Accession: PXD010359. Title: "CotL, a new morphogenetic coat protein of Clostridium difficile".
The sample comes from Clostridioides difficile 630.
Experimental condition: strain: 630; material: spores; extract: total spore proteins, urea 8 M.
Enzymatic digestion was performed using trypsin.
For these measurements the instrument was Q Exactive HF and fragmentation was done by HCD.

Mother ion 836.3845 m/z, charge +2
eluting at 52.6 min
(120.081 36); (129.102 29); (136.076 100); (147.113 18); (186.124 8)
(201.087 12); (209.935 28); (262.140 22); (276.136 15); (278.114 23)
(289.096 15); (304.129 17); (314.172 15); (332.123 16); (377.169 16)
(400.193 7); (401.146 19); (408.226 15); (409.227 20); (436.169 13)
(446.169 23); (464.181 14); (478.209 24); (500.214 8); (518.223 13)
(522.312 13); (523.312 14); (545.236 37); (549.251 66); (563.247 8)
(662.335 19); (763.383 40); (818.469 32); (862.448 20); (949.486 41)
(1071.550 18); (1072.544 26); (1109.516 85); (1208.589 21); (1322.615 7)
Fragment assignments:
y1 +K 147.113
y2 +D 262.140
y3 +D 377.169
y4 +T 478.209
y5 +A 549.251
y6 +I 662.335
y7 +T 763.383
y8 +V 862.448
y9 +S 949.486
y10 +C(+57.02) 1109.516
y11 +V 1208.589
y12 +N 1322.615
b4 464.181
b5 +V 563.247
y1-18 129.102
b3-18 332.123
b4-18 446.169
b5-18 545.236
int. YN 278.114
Y immonium 136.076
Peptide: EGYNVC(+57.02)SVTIATDDK
Estimated probability: 90%
Elemental formula: C69H110N18O28S
Intensity explained: 65%
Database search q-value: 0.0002
Source protein: Coenzyme A disulfide reductase (CoA-disulfide reductase) (CoADR) (CD630_17970, Q187A7)
Protein positions: 350-364
Organism: Clostridioides difficile
Measured neutral mass: 1670.754 Da